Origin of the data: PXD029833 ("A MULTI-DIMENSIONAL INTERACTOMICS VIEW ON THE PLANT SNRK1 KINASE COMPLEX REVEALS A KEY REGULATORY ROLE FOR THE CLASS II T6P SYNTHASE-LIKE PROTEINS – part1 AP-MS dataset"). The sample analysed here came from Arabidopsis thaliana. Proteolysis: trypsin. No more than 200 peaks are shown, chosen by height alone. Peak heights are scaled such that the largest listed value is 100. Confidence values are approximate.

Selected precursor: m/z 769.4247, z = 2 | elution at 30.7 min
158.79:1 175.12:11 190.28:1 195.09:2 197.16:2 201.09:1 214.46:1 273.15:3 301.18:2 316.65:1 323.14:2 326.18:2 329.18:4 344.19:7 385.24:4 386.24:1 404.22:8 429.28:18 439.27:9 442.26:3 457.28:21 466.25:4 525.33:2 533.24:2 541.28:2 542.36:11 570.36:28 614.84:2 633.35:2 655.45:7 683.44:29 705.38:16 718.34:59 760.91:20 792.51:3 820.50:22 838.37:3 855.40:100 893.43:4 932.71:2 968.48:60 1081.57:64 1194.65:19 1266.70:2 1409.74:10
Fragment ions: {"855.40": "y7+", "1081.57": "y9+", "968.48": "y8+", "718.34": "y6+", "683.44": "b7+", "570.36": "b6+", "820.50": "b8+", "457.28": "b5+", "760.91": "p-NH3++", "1194.65": "y10+", "429.28": "a5+", "705.38": "y13++", "175.12": "y1+", "542.36": "a6+", "1409.74": "y13+", "439.27": "b9++", "404.22": "y3+", "655.45": "a7+", "344.19": "b4+", "329.18": "int GSAI", "385.24": "int SAIL", "792.51": "a8+", "273.15": "b3+", "838.37": "y7-NH3+", "326.18": "b4-H2O+", "633.35": "y11++", "323.14": "int HGQ", "195.09": "int HG", "386.24": "int SAIL isotope"}
Proposed peptide: KGSAILIHGQEQTR
Posterior probability: 99%
Mods: none; Formula: C65H112N22O21; Backbone bonds with an ion: 10 of 13; Neutral mass: 1536.835 Da